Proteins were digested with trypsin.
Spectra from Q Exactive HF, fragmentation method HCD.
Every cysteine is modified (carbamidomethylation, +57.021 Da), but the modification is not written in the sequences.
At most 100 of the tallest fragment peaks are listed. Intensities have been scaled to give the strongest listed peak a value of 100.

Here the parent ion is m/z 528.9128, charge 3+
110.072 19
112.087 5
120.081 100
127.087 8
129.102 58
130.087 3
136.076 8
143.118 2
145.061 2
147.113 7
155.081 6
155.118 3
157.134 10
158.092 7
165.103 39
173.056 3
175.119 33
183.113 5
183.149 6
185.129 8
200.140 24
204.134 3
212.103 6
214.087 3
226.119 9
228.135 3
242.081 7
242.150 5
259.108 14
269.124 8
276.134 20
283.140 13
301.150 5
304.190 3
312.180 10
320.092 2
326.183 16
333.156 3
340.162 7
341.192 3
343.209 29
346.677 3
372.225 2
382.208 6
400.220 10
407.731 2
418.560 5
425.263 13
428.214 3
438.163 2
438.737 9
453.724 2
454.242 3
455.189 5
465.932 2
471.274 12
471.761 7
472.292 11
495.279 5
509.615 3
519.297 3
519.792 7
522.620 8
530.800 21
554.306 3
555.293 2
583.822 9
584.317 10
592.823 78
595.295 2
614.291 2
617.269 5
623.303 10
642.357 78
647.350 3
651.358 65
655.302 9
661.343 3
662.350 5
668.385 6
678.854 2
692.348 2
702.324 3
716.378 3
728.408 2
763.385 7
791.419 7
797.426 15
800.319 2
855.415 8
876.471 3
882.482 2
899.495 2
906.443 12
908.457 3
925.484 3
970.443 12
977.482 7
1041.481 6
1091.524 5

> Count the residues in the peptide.
Its length is 14 residues.

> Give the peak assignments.
y1 +R at 175.119, y2 +H at 312.180, y3 +L at 425.263, y4 +E at 554.306, y5 +P at 651.358, y5^2+ at 326.183, y7 +GM[Oxidation] at 855.415, y7^2+ at 428.214, y8 +N[Deamidated] at 970.443, y9 +A at 1041.481, y12^2+ +GPN at 655.302, b2 +FQ at 276.134, b3 +G at 333.156, y1-NH3 at 158.092, y7-CH4SO at 791.419, y8-CH4SO at 906.443, y9-CH4SO at 977.482, y10-CH4SO at 1091.524, y12-CH4SO^2+ at 623.303, b2-NH3 at 259.108, GPN internal at 269.124, QGP internal at 283.140, N[Deamidated]GM[Oxidation] internal at 320.092, GPNA internal at 340.162, PNAN[Deamidated]G internal at 455.189, H immonium at 110.072, R-NH3 immonium at 112.087, F immonium at 120.081

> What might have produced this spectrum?
FQGPNAN[Deamidated]GM[Oxidation]PELHR [firm, 99%]